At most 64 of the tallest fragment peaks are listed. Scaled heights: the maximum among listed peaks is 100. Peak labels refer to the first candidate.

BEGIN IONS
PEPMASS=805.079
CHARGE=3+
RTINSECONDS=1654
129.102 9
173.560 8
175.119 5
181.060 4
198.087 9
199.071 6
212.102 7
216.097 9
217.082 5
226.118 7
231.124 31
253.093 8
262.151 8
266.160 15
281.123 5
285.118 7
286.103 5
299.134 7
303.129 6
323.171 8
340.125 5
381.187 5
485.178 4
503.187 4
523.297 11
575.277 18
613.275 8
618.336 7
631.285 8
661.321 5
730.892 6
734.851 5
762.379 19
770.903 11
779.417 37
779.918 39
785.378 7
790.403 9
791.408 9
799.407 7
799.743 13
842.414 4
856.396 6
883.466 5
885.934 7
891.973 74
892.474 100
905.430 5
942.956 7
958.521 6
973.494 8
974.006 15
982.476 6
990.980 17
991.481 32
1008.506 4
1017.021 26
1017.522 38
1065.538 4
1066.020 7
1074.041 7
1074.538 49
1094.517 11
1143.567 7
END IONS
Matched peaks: 175.119: y1+, 523.297: y5+, 262.151: y5++, 618.336: y11++, 730.892: y13++, 779.417: y14++, 891.973: y16++, 973.494: y17++, 1017.021: y18++, 1074.538: y19++, 762.379: y20+++, 266.160: b2+, 381.187: b3+, 631.285: b5+, 856.396: b7+, 958.521: y9-NH3+, 770.903: y14-NH3++, 883.466: y16-NH3++, 1008.506: y18-NH3++, 1065.538: y19-H2O++, 1066.020: y19-NH3++, 613.275: b5-H2O+, 799.407: prec-NH3+++, 323.171: internal PQP, 340.125: internal HN(+0.98)S, 503.187: internal HN(+0.98)SY, 779.918: y14++ 13C, 799.743: prec-NH3+++ 13C, 892.474: y16++ 13C, 1017.522: y18++ 13C
Peptide call: KHN(+0.98)SYPQPPQPYPAQRPPGPR
Probability: 90%
Modifications: deamidation on N3 | Chemical formula: C109H161N33O30 | Matched intensity: 64% | Observed mass: 2412.215 Da | Stretches of unproven order: P6-Q7, P9-Q10, P11-R16, P17-P20

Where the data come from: The specimen is from Homo sapiens. Sample details: material: purified recombinant KIF1C-GFP; treatment: none (KIF1C alone); salt: 150 mM NaCl. The proteins underwent trypsin digestion. Spectrometer: Orbitrap Fusion.